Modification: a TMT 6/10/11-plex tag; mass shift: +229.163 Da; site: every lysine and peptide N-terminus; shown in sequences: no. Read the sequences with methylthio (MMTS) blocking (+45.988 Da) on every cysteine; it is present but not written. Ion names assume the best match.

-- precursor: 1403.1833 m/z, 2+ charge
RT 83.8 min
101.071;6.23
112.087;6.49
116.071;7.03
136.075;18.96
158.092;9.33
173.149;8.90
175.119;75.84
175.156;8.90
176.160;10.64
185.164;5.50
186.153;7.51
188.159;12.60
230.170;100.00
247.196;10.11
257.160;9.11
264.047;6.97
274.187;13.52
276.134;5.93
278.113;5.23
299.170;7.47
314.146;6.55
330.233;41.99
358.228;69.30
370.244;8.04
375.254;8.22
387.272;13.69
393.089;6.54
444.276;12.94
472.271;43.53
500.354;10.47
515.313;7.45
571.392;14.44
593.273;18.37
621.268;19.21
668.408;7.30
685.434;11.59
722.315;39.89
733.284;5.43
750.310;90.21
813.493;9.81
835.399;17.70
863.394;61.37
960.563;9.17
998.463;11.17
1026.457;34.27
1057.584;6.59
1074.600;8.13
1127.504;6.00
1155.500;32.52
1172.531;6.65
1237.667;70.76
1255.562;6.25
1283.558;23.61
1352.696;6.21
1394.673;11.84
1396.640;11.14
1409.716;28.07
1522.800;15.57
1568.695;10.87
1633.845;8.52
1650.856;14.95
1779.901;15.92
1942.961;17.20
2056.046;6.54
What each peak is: {"175.119": "y_1", "274.187": "y_2", "387.272": "y_3", "500.354": "y_4", "571.392": "y_5", "685.434": "y_6", "813.493": "y_7", "960.563": "y_8", "1074.600": "y_9", "1237.667": "y_10", "1352.696": "y_11", "1409.716": "y_12", "1522.800": "y_13", "1650.856": "y_14", "1779.901": "y_15", "1942.961": "y_16", "2056.046": "y_17", "358.228": "b_1", "472.271": "b_2", "621.268": "b_3", "750.310": "b_4", "863.394": "b_5", "1026.457": "b_6", "1155.500": "b_7", "1283.558": "b_8", "1396.640": "b_9", "1568.695": "b_11", "158.092": "y_1-NH3", "257.160": "y_2-NH3", "370.244": "y_3-NH3", "668.408": "y_6-NH3", "1057.584": "y_9-NH3", "1633.845": "y_14-NH3", "733.284": "b_4-NH3", "330.233": "a_1", "444.276": "a_2", "593.273": "a_3", "722.315": "a_4", "835.399": "a_5", "998.463": "a_6", "1127.504": "a_7", "1255.562": "a_8", "1394.673": "prec-NH3^2+", "264.047": "int NC", "276.134": "int FQ", "278.113": "int YN", "299.170": "int QLG", "314.146": "int QNA", "393.089": "int NCE", "101.071": "Q immonium", "112.087": "R-NH3 immonium", "136.075": "Y immonium", "230.170": "cleaved tag"}
Match: QNCELYEQLGDYNFQNALLVR (prob. 99%)
Chemical formula: C120[13C]4H190N31[15N]O38S2 | Calculated monoisotopic mass: 2804.3465 Da | Mass error: +2.0 ppm | Matched intensity: 92% | Cleavages seen: 20 of 20 | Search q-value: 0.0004 | Source protein: Albumin (ALB, P49065) | Taxon: Oryctolagus cuniculus | Neutral mass: 2804.352 Da

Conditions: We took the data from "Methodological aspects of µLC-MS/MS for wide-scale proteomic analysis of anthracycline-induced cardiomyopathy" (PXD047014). Sample source (organism): Oryctolagus cuniculus. The study tests whether microflow LC-MS/MS can replace nanoflow LC-MS/MS for deep TMT-based proteomics, applied to rabbit left ventricular myocardium from severe daunorubicin-induced cardiomyopathy. Three daunorubicin-treated and three saline control rabbits were TMT-labelled, pooled, and analysed after 1D or 2D (high-pH fractionation) separation. The sample: strain: New Zealand White; material: left ventricular myocardium; tmt channels: daunorubicin-treated and saline control, 3 animals each. Digestion of the proteins employed trypsin. Acquisition: HCD on Q Exactive.